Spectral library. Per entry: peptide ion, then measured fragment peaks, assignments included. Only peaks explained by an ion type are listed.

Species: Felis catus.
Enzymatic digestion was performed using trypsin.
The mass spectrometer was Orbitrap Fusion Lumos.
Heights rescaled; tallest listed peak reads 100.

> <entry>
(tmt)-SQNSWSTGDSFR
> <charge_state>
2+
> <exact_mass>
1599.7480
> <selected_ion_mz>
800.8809
# mass/charge,I [%],Ion
120.08,9,Imm-F
175.12,23,y1
230.17,67,tag ion
305.16,15,y2-NH3
409.22,100,y3
445.26,13,b2
531.31,12,a3
559.30,17,b3
646.33,40,b4
791.87,16,precursor-H2O^2+
792.37,25,precursor-NH3^2+
804.41,16,a5
832.41,29,b5
919.45,16,b6
1042.46,15,y9
1192.54,46,b9
Certainty: 0.99

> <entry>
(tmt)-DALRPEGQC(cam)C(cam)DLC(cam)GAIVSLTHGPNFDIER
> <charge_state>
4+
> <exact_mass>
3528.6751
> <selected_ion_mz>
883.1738
# mass/charge,I [%],Ion
110.07,30,Imm-H
120.08,8,Imm-F
133.04,5,Imm-C(cam)
175.12,16,y1
230.17,25,tag ion
417.25,16,y3
542.76,19,y9^2+
766.34,67,b11^2+
822.89,15,b12^2+
890.43,24,y7
902.90,16,b13^2+
931.41,51,b14^2+
947.46,51,y8
966.93,100,b15^2+
1023.47,33,b16^2+
1038.48,8,b26^3+
1073.01,10,b17^2+
1084.52,19,y9
1107.52,18,b18-H2O^2+
1116.52,7,b18^2+
1185.56,8,y10
Certainty: 0.99

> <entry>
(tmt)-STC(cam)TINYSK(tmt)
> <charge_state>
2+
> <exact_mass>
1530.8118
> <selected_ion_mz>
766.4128
# mass/charge,I [%],Ion
230.17,100,tag ion
289.21,10,a1
317.20,25,b1
376.28,37,y1
390.25,8,a2
418.25,17,b2
463.31,39,y2
550.29,9,a3
578.28,21,b3
626.37,27,y3
651.33,17,a4
661.31,5,b4-H2O
679.33,46,b4
723.39,7,y4-NH3
740.41,54,y4
757.41,39,precursor-H2O^2+
764.42,12,a5
792.41,37,b5
853.50,22,y5
878.45,5,a6
906.45,49,b6
954.54,16,y6
1041.52,11,a7
1069.52,27,b7
1114.57,20,y7
1156.55,15,b8
1215.62,21,y8
Certainty: 0.99

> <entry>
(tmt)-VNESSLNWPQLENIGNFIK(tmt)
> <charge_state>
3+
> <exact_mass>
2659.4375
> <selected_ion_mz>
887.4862
# mass/charge,I [%],Ion
102.05,4,Imm-E
159.09,36,Imm-W
226.12,39,int(PQ)
228.13,7,int(LN)
230.17,28,tag ion
329.24,12,b1
339.20,18,int(PQL)
376.27,46,y1
468.24,8,int(PQLE)
489.36,25,y2
572.32,15,b3
573.82,8,y8-NH3^2+
636.43,17,y3
659.36,8,b4
695.37,7,int(PQLENI)
746.39,27,b5
750.47,11,y4
807.49,74,y5
831.48,8,a6
841.46,9,b6-H2O
859.47,29,b6
920.58,8,y6
945.51,8,a7
973.51,100,b7
1034.62,11,y7
1131.60,15,a8
1146.63,7,y8-NH3
1159.59,35,b8
1163.66,9,y8
Certainty: 0.99